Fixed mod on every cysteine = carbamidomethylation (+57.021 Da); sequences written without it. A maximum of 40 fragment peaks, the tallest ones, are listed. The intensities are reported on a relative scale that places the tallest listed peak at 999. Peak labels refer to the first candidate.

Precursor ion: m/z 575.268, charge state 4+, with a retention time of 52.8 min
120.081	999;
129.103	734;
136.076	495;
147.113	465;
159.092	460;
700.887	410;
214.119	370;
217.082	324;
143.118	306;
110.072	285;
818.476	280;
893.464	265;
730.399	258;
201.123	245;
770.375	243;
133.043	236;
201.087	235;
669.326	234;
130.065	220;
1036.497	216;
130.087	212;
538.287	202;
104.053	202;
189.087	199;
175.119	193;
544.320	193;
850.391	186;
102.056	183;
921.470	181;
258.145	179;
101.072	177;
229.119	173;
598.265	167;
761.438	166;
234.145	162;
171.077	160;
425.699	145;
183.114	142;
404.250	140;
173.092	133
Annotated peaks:
m/z 102.06: imm(E)
m/z 104.05: imm(M)
m/z 110.07: imm(H)
m/z 120.08: imm(F)
m/z 129.10: y1-H2O+
m/z 130.09: y1-NH3+
m/z 136.08: imm(Y)
m/z 147.11: y1+
m/z 159.09: imm(W)
m/z 189.09: a2+
m/z 217.08: b2+
m/z 538.29: y4+
m/z 598.27: b11++
m/z 669.33: y5+
m/z 770.38: y6+
Candidates, best first:
1. TDGDDKPIHSEWFTMEYVK (0.90)
PTMs: none; Elemental formula: C103H148N24O34S; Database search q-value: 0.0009; Observed mass: 2297.043 Da; Residues the ladder does not order: T1-D2, G3-E11, W12-F13, E16-V18

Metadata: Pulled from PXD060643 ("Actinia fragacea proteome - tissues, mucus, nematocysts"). The sample was sourced from Actinia fragacea. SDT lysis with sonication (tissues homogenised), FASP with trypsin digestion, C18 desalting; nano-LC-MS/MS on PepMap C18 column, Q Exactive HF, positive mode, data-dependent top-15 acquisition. Conditions of this sample: extract: SDT buffer protein extract, trypsin digest. Peptides were produced with trypsin as the protease. Spectra were recorded on Q Exactive HF using HCD fragmentation.